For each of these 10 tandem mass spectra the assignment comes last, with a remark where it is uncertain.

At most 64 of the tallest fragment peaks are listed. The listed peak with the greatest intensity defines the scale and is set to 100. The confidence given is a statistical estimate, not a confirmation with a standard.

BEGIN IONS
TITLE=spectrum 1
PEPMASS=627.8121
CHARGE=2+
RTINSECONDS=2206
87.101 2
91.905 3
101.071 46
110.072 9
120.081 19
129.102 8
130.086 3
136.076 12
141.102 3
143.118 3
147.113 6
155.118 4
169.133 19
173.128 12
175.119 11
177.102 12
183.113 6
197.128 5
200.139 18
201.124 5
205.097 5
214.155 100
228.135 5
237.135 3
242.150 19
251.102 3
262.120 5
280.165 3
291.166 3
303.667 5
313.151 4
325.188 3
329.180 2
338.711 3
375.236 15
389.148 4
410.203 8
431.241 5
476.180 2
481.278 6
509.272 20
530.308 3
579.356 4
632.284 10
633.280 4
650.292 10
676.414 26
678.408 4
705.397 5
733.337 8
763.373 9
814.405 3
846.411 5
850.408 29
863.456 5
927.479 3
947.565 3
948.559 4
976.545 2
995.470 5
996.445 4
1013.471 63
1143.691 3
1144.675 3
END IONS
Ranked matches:
  [+57.0215]-AIYSLC[+57.0215]DLSR (0.65)
Peak annotations: y1 (175.119), y3 (375.236), y5 (650.292), y6 (763.373), y7 (850.408), y8 (1013.471), b2 (242.150), y5-18 (632.284), y8-17 (996.445), a1 (101.071), a2 (214.155), internal-SL-28 (173.128), internal-SL-18 (183.113), internal-SL (201.124), internal-YS (251.102), internal-LC[+57.0215]D (389.148), internal-SLC[+57.0215]D (476.180), imm. Y (136.076)

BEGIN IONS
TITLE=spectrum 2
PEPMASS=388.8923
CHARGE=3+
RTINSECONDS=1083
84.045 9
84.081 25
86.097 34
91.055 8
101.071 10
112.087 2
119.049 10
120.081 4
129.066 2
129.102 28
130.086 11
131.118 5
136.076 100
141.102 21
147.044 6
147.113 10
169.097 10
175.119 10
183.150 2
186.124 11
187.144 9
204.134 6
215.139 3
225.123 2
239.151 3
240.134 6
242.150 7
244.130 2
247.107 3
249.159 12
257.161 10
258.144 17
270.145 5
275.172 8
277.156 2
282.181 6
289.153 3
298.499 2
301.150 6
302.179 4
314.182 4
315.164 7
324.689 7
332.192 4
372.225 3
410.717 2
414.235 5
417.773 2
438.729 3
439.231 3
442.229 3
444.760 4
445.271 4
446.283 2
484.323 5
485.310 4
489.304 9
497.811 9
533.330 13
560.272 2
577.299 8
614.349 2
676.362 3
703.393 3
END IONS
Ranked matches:
  YLK[+57.0215]DVTLQK (0.65)
  YLKD[+57.0215]VTLQK (0.05)
The site of the modification is ambiguous.
Peak annotations for the first candidate: y1 (147.113), y2 (275.172), y4 (489.304), y6 (703.393), y7(2+) (444.760), b2 (277.156), b4 (577.299), b4(2+) (289.153), b5 (676.362), y1-18 (129.102), y1-17 (130.086), y2-18 (257.161), y2-17 (258.144), b4-17 (560.272), a2 (249.159), internal-TL-28 (187.144), internal-TL (215.139), internal-LQ (242.150), internal-K[+57.0215]D (301.150), internal-LK[+57.0215]D (414.235), imm. Q-17 (84.045), imm. K-17 (84.081), imm. L/I (86.097), imm. Q (101.071), imm. Y (136.076)

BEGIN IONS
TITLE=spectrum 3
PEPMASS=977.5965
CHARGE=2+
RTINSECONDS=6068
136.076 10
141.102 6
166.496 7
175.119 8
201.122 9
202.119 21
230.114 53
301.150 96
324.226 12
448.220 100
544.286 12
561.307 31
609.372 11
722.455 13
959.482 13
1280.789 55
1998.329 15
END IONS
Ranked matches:
  [+57.0215]-TAAFLIPLLVWITTLPK (0.35)
Peak annotations: y11 (1280.789), b2 (230.114), b3 (301.150), b4 (448.220), b5 (561.307), a2 (202.119), internal-LIP (324.226), internal-PLLVW (609.372), internal-PLLVWI (722.455)

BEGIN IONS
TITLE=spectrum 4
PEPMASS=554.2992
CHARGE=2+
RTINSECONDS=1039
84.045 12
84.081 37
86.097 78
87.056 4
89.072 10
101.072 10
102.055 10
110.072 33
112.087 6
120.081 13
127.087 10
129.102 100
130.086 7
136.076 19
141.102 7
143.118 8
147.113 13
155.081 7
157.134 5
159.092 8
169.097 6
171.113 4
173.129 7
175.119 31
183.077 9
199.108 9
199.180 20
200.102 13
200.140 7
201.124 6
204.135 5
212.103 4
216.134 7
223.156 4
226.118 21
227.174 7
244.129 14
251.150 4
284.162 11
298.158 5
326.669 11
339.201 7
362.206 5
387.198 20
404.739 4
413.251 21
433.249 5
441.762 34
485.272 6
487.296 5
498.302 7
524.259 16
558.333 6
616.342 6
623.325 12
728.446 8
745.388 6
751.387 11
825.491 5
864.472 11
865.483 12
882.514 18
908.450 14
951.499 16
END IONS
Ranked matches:
  [+57.0215]-VSLQVHPDR (0.85)
PTMs: carbamidomethylation on the N-terminus | Calculated monoisotopic mass: 1106.5833 Da | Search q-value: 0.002
Peak annotations: y1 (175.119), y3 (387.198), y4 (524.259), y5 (623.325), y6 (751.387), y7 (864.472), y8 (951.499), b2 (244.129), b4 (485.272), b2-18 (226.118), b3-18 (339.201), a1 (129.102), a2 (216.134), internal-SL-28 (173.129), internal-SL (201.124), imm. Q-17 (84.045), imm. L/I (86.097), imm. Q (101.072), imm. H (110.072), imm. R-17 (112.087)

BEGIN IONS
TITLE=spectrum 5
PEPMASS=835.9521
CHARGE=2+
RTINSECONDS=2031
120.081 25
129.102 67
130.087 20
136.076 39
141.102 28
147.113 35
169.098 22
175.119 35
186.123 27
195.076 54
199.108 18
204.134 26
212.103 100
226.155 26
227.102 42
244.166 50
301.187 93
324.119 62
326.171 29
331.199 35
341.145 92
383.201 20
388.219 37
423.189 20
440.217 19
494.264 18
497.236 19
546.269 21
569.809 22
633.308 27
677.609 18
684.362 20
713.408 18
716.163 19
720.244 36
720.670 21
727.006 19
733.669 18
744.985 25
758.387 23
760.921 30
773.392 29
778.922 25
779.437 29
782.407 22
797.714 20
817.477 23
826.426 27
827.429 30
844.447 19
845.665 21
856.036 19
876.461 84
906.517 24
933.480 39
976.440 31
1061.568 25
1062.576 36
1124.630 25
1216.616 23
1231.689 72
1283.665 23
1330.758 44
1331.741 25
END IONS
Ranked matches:
  NPEVGLK[+57.0215]PVWYSPK (0.70)
Peak annotations: y1 (147.113), y2 (244.166), y3 (331.199), y4 (494.264), y7 (876.461), y8 (1061.568), y10 (1231.689), y11 (1330.758), y13(2+) (778.922), b2 (212.103), b3 (341.145), b4 (440.217), b5 (497.236), y1-18 (129.102), y1-17 (130.087), y2-18 (226.155), b2-17 (195.076), b3-17 (324.119), b4-17 (423.189), precursor-17(2+) (827.429), internal-PE-28 (199.108), internal-PE (227.102), internal-PEV (326.171), internal-PVWY (546.269), imm. Y (136.076)

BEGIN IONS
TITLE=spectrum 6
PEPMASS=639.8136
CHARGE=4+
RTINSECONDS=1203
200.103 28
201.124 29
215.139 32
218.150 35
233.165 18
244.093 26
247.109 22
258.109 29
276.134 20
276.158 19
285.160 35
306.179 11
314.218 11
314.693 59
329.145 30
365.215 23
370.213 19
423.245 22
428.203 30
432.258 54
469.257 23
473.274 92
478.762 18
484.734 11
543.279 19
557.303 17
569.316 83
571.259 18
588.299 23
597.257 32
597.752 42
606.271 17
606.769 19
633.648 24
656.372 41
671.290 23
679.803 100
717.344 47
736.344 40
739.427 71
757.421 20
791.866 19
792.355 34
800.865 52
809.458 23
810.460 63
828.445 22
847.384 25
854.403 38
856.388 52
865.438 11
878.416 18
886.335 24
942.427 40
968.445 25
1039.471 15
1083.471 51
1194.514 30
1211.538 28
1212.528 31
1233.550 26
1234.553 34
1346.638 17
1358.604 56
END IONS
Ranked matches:
  [+57.0215]-KKDQVTAQEIFQDNHEDGPTAK (0.50)
  KK[+57.0215]DQVTAQEIFQDNHEDGPTAK (0.15)
  K[+57.0215]KDQVTAQEIFQDNHEDGPTAK (0.10)
The site of the modification is ambiguous.
Peak annotations for the first candidate: y2 (218.150), y5 (473.274), y6 (588.299), y7 (717.344), y8 (854.403), y9 (968.445), y10 (1083.471), y11 (1211.538), y11(2+) (606.271), y12 (1358.604), y12(2+) (679.803), y13(2+) (736.344), y14(2+) (800.865), b2 (314.218), b4 (557.303), b5 (656.372), b6 (757.421), b8(2+) (478.762), b9(2+) (543.279), y2-17 (201.124), y11-17 (1194.514), y11-18(2+) (597.257), y11-17(2+) (597.752), y12-17(2+) (671.290), y14-18(2+) (791.866), y14-17(2+) (792.355), y15-17(2+) (856.388), y17-17(2+) (942.427), b6-18(2+) (370.213), internal-AQ (200.103), internal-DQ (244.093), internal-QE (258.109), internal-FQ (276.134), internal-AQE (329.145), y11(2+) iso1 (606.769)

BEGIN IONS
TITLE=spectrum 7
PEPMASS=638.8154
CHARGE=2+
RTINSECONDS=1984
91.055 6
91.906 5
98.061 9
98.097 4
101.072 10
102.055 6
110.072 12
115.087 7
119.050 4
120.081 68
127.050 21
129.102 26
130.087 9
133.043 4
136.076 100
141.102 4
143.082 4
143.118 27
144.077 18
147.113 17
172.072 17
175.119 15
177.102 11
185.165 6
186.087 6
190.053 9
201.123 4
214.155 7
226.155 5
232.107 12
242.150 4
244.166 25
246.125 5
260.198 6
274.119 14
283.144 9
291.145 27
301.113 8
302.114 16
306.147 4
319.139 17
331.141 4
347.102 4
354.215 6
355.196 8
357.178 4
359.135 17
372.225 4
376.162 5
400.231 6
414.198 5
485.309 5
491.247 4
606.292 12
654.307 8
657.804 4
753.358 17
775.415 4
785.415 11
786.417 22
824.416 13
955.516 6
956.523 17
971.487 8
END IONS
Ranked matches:
  AAYFGIYD[+57.0215]TAK (0.70)
Peak annotations: y1 (147.113), y4 (491.247), y5 (654.307), y7 (824.416), y8 (971.487), b2 (143.082), b3 (306.147), y1-18 (129.102), y1-17 (130.087), y2-17 (201.123), a2 (115.087), imm. F (120.081), imm. Y (136.076)

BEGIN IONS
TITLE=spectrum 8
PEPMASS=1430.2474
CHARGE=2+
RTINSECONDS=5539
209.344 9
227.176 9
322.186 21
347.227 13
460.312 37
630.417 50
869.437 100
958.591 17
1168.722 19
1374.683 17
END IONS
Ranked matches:
  LLEYFVEEYFDQNPISQIGIIVTK at M+1 (0.75)
  LLEYFVEEYFDQN[+0.9840]PISQIGIIVTK (0.10)
A deamidated peptide is hard to tell from a heavier isotope of the unmodified one.
Peak annotations for the first candidate: y3 (347.227), y4 (460.312), y6 (630.417), y9 (958.591), y11 (1168.722), b2 (227.176)

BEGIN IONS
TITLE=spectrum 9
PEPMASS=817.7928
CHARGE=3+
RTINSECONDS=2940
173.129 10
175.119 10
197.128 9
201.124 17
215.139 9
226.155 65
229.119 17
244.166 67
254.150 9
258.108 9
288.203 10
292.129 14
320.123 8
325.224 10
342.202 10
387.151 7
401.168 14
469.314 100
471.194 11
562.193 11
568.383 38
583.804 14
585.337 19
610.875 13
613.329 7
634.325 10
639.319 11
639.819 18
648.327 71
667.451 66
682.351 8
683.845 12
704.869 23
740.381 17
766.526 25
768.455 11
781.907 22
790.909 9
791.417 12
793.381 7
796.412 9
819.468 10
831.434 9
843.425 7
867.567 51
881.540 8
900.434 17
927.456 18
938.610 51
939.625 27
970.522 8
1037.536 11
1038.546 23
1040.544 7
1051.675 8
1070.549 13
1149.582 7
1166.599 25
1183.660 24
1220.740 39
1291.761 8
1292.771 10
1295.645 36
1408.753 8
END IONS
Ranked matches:
  LDGDVLMK[+57.0215]DVQEIATVVVPKPK (0.30)
  LDGDVLM[+57.0215]KDVQEIATVVVPKPK (0.25)
  LDGDVLMKD[+57.0215]VQEIATVVVPKPK (0.15)
The site of the modification is ambiguous.
Peak annotations for the first candidate: y2 (244.166), y4 (469.314), y5 (568.383), y6 (667.451), y7 (766.526), y8 (867.567), y9 (938.610), b2 (229.119), b4 (401.168), b15(2+) (843.425), b19(2+) (1040.544), y2-18 (226.155), y12-17 (1291.761), a2 (201.124), internal-VPK (325.224), internal-DGDV (387.151), y12-17 iso1 (1292.771)

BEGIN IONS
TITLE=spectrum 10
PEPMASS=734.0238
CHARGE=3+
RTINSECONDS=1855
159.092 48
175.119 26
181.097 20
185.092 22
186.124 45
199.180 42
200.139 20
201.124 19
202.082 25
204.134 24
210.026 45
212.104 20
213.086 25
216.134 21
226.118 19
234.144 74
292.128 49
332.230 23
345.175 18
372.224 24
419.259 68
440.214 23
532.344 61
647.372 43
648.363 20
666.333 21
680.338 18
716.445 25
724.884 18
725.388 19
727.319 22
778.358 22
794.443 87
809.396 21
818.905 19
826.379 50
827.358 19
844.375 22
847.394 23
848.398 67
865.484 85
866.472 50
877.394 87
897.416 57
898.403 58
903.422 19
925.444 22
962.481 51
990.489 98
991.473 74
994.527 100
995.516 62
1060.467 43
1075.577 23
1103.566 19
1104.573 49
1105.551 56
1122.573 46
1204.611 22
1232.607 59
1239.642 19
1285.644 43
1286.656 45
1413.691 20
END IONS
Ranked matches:
  QTIDNSQGAYQEAFDISKK[+57.0215] (0.70)
Peak annotations: y1 (204.134), y2 (332.230), y3 (419.259), y4 (532.344), y5 (647.372), y6 (794.443), y7 (865.484), y8 (994.527), y9 (1122.573), y10 (1285.644), y12 (1413.691), b8 (844.375), y1-18 (186.124), y9-18 (1104.573), y9-17 (1105.551), b2-18 (212.104), b2-17 (213.086), b4-18 (440.214), b8-18 (826.379), b8-17 (827.358), b9-18 (897.416), b9-17 (898.403), b10-18 (1060.467), internal-IS (201.124), internal-NS (202.082), internal-SK (216.134), internal-YQ (292.128), y10 iso1 (1286.656)

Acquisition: Sample from Homo sapiens. Sample details: strain: HEK293T; material: cells; treatment: paclitaxel (mitotic arrest); time: mitosis; medium: DMEM with 10% fetal bovine serum; extract: anti-FLAG immunoprecipitation, in-gel digest. Cleavage enzyme: trypsin. Recorded with HCD fragmentation (instrument: Q Exactive HF).